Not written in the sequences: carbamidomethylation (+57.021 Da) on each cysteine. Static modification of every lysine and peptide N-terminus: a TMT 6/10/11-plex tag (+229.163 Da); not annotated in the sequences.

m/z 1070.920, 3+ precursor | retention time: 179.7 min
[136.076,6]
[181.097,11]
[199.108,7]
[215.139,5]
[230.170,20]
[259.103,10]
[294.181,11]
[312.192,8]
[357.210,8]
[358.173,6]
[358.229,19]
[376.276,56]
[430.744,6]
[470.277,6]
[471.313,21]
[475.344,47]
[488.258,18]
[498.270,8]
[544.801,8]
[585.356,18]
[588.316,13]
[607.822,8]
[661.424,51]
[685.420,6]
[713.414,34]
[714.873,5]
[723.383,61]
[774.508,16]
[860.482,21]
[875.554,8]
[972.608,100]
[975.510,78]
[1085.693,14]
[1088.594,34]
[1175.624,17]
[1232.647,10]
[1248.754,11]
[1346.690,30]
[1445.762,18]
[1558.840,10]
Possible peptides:
* QINQFDLSGNVITSSEYLPTLWVK (confidence 99%)
Mods: only the fixed ones; Intensity explained: 84%; Bonds covered: 20 of 23; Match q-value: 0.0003; Neutral mass: 3209.738 Da; Order taken from the database: T13-E16
Ion assignments:
* 136.076 = Y immonium
* 181.097 = int. PT-H2O
* 199.108 = int. PT
* 215.139 = int. IT
* 230.170 = tag ion
* 259.103 = int. SGN
* 294.181 = int. LPT-H2O
* 312.192 = int. LPT
* 358.173 = int. SGNV
* 358.229 = b1
* 376.276 = y1
* 471.313 = b2
* 475.344 = y2
* 498.270 = int. PTLW
* 585.356 = b3
* 661.424 = y3
* 685.420 = a4
* 713.414 = b4
* 774.508 = y4
* 860.482 = b5
* 875.554 = y5
* 972.608 = y6
* 975.510 = b6
* 1085.693 = y7
* 1088.594 = b7
* 1175.624 = b8
* 1232.647 = b9
* 1248.754 = y8
* 1346.690 = b10
* 1445.762 = b11
* 1558.840 = b12

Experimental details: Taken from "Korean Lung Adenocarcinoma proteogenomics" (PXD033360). The analysed material came from Homo sapiens. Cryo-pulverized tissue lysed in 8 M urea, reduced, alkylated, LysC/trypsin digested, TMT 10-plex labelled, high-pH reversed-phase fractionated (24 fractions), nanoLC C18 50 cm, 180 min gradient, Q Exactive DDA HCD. Experimental condition: material: lung tissue; clinical group: never-smoker lung adenocarcinoma without EGFR or ALK alteration; extract: tryptic peptides, high-pH reversed-phase fraction, global proteome; fraction: 15. For digestion, trypsin was used. Precursors were fragmented using HCD; instrument: Q Exactive.